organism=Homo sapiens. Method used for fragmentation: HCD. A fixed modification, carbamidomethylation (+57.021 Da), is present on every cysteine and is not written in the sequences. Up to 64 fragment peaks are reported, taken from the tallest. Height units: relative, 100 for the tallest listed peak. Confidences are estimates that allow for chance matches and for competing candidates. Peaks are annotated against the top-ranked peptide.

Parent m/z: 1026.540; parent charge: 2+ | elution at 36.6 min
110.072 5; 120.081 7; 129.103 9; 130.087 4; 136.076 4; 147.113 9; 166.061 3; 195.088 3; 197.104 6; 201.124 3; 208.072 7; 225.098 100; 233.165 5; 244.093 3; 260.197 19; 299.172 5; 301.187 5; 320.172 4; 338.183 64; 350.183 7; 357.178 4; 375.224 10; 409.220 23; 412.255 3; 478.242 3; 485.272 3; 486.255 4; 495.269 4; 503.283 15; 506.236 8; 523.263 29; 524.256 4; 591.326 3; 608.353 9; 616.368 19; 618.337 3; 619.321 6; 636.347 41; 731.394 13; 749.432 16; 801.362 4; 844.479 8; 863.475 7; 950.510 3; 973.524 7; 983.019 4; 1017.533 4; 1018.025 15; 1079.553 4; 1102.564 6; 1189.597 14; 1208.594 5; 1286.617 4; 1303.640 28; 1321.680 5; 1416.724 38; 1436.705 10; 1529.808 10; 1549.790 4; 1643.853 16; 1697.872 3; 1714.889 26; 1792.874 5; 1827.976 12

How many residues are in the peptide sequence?
It has 18 residues.

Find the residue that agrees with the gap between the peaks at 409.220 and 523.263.
The distance between the peaks is 114.043, which fits the residue mass of asparagine (N), 114.043.

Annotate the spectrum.
y1 = 147.113, y2 = 260.197, y3 = 375.224, y4 = 503.283, y5 = 616.368, y6 = 731.394, y7 = 844.479, y8 = 973.524, y9 = 1102.564, y10 = 1189.597, y11 = 1303.640, y12 = 1416.724, y13 = 1529.808, y14 = 1643.853, y15 = 1714.889, y16 = 1827.976, y17^2+ = 983.019, b2 = 225.098, b3 = 338.183, b4 = 409.220, b5 = 523.263, b6 = 636.347, b7 = 749.432, b8 = 863.475, b9 = 950.510, b10 = 1079.553, b11 = 1208.594, b12 = 1321.680, b13 = 1436.705, b14 = 1549.790, b16 = 1792.874, y1-18 = 129.103, y1-17 = 130.087, y4-18 = 485.272, y4-17 = 486.255, y11-17 = 1286.617, y15-17 = 1697.872, b3-18 = 320.172, b5-17 = 506.236, b6-18 = 618.337, b6-17 = 619.321, a2 = 197.104, a5 = 495.269, a6 = 608.353, prec-18^2+ = 1017.533, prec-17^2+ = 1018.025, QD internal = 244.093, IAN internal = 299.172, DIQ internal = 357.178, IANI internal = 412.255, imm H = 110.072

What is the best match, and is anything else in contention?
SHIANILNSEELDIQDLK
Posterior probability: 0.99

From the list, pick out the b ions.
b2, b3, b4, b5, b6, b7, b8, b9, b10, b11, b12, b13, b14 and b16.

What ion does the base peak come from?
m/z 225.098 corresponds to b2, i.e. the first 2 residues (SH), charge 1+.

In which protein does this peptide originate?
Apolipoprotein B-100 (APOB, P04114), residues 595 to 612.

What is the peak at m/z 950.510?
m/z 950.510 is identified as b9, representing the first 9 residues (SHIANILNS), charge 1+.